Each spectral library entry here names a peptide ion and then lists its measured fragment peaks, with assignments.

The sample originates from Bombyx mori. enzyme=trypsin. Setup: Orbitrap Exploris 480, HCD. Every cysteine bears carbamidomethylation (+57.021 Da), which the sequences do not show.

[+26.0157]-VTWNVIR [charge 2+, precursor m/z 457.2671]
687.396, 1.000 = y5
199.145, 0.721 = a2
501.316, 0.325 = y4
98.097, 0.317 = a1
227.140, 0.247 = b2
175.119, 0.234 = y1
120.081, 0.223
159.092, 0.214 = Imm-W
100.076, 0.189
702.306, 0.144
183.150, 0.143
129.102, 0.140
209.129, 0.135 = b2-H2O
147.113, 0.113
788.444, 0.109 = y6
301.131, 0.096 = internal-WN
181.134, 0.094
171.113, 0.091
387.272, 0.087 = y3
136.076, 0.079
128.107, 0.076
815.387, 0.071
429.263, 0.070
110.072, 0.070
271.177, 0.069 = y2-NH3
390.201, 0.068
715.435, 0.066
130.087, 0.065
400.200, 0.062 = internal-WNV
335.688, 0.062 = y5-NH3(2+)
503.283, 0.060
288.204, 0.060 = y2
816.501, 0.060
616.367, 0.059
670.373, 0.058 = y5-NH3
158.093, 0.056 = y1-NH3
181.098, 0.055
199.111, 0.054
770.432, 0.053 = y6-H2O
484.289, 0.053 = y4-NH3
701.300, 0.051
130.066, 0.050
138.092, 0.050
201.124, 0.049
170.060, 0.047
187.145, 0.046
173.129, 0.043
344.201, 0.042 = y5(2+)
644.359, 0.040
512.284, 0.039
102.055, 0.039
261.158, 0.037
157.134, 0.037
286.155, 0.034
233.165, 0.034
211.145, 0.033
817.486, 0.031
112.087, 0.030 = Imm-R-NH3
214.120, 0.030 = internal-NV
228.139, 0.029
448.268, 0.028
798.439, 0.028
213.161, 0.027 = internal-VI
183.114, 0.027
Probability correct: 85%